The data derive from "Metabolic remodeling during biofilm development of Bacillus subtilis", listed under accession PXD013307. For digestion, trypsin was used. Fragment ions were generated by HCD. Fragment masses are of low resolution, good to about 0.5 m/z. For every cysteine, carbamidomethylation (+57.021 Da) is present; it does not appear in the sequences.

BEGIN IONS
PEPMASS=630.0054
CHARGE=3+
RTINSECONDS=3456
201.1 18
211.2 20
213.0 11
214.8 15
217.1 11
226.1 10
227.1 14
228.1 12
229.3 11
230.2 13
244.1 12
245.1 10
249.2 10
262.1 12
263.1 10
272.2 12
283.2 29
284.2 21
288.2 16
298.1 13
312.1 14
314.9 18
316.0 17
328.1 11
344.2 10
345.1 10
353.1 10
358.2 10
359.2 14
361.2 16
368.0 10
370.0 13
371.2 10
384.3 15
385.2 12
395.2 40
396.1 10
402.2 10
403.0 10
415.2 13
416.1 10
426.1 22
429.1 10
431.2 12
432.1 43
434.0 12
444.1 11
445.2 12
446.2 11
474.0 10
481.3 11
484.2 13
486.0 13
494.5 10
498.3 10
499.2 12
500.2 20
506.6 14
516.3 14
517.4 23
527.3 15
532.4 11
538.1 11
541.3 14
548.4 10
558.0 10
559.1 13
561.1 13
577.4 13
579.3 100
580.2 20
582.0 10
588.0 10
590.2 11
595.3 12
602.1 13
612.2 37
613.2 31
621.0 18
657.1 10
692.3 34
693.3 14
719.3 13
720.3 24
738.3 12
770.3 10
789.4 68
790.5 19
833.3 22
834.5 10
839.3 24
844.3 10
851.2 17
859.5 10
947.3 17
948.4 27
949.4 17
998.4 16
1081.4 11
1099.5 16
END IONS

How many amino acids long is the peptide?
Residues: 17.

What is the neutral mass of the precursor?
1886.994 Da [(m/z − 1.00728) × 3].

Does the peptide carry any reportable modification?
Nope.

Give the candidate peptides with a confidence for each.
SLGIDHDLFTPIFAVSR, 99%

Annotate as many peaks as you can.
262.1: y2
361.2: y3
432.1: y4
579.3: y5
692.3: y6
789.4: y7
395.2: y7²⁺
844.3: y15²⁺
201.1: b2
312.1: b6²⁺
738.3: b7
851.2: b8
426.1: b8²⁺
998.4: b9
1099.5: b10
353.1: b4-H2O
580.2: y5 isotope
693.3: y6 isotope
790.5: y7 isotope

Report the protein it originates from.
Citrate synthase 2 (citZ, P39120), residues 317 to 333.